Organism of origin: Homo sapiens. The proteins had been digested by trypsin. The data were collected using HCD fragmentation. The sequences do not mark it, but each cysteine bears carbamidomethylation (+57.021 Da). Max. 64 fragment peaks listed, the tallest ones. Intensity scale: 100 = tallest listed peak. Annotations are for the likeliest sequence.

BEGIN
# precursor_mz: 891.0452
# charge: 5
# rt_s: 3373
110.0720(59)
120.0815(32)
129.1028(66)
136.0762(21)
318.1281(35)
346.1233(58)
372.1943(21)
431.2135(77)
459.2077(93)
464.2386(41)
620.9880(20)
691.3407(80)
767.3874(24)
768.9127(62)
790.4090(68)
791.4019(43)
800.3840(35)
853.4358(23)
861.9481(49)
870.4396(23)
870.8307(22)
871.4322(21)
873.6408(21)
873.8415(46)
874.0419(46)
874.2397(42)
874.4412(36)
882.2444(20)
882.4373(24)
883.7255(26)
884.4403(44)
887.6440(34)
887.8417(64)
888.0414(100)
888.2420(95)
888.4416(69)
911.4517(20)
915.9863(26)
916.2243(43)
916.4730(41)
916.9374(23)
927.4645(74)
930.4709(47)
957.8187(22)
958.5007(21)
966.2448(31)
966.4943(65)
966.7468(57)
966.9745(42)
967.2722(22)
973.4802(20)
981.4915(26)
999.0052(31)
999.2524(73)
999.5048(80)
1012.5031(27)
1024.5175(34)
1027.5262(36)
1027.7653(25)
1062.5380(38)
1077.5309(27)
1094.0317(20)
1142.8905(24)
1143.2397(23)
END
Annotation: y9 (999.5048), y14++ (768.9127), y16++ (861.9481), y17++ (930.4709), y25+++ (957.8187), y26+++ (981.4915), y27+++ (1024.5175), b17++ (1012.5031), y1-H2O (129.1028), y8-H2O (882.4373), y16-NH3++ (853.4358), prec-NH3^5 (887.6440), H immonium (110.0720), F immonium (120.0815), Y immonium (136.0762), prec-NH3^5 13C (887.8417), prec-NH3^5 13C2 (888.0414), prec-NH3^5 13C3 (888.2420)
Possible sequences:
  [+43.0058]-HFLMSDRSLHLEASLDKELYYHGEPLNVNVHVTNNSTK: low, 60%